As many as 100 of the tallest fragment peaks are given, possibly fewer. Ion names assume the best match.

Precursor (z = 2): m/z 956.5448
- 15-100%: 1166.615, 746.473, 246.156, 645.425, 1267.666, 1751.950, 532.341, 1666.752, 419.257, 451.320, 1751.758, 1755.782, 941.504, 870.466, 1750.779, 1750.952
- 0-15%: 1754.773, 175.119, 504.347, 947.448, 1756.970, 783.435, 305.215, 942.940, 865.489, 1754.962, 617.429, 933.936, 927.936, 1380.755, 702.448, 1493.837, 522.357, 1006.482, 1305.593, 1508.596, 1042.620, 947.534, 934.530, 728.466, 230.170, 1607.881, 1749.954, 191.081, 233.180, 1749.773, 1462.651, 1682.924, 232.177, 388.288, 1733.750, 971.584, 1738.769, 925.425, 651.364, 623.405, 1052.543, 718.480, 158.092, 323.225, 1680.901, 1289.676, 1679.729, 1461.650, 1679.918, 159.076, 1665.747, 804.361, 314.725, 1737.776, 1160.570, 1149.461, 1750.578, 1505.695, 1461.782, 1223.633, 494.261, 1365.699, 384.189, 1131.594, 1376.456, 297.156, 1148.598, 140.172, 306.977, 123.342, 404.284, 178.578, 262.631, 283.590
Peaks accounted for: 1166.615 (y8), 746.473 (b4), 645.425 (b3), 1267.666 (y9), 532.341 (b2), 419.257 (b1), 451.320 (y1), 941.504 (y6), 870.466 (y5), 504.347 (a2), 783.435 (y4), 305.215 (cleaved tag), 617.429 (a3), 1380.755 (y10), 1493.837 (y11), 522.357 (y2), 1042.620 (b7), 947.534 (p-18(2+)), 728.466 (b4-18), 971.584 (b6), 623.405 (y3), 1052.543 (y7-17), 718.480 (a4), 1289.676 (b9), 159.076 (AS internal), 384.189 (PQAS internal), 297.156 (PQA internal), 1148.598 (y8-18)
Sequence: [+304.2071]-NLLTPQASC[+57.0215]TAK[+304.2071]
How sure: 0.99
Other contenders: n/a
Formula: C70[13C]14H144N18[15N]4O25S
Theoretical neutral mass: 1911.0745 Da
Intensity explained: 49%
Bonds covered: 10 of 11
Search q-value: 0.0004
Order not fixed by the main ion series: P5-Q6

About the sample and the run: Source species: Mus musculus. Sample details: extract: streptavidin-enriched biotinylated proteins; fraction: fraction 9. Enzymatic digestion was performed using trypsin. How were the ions fragmented? By HCD.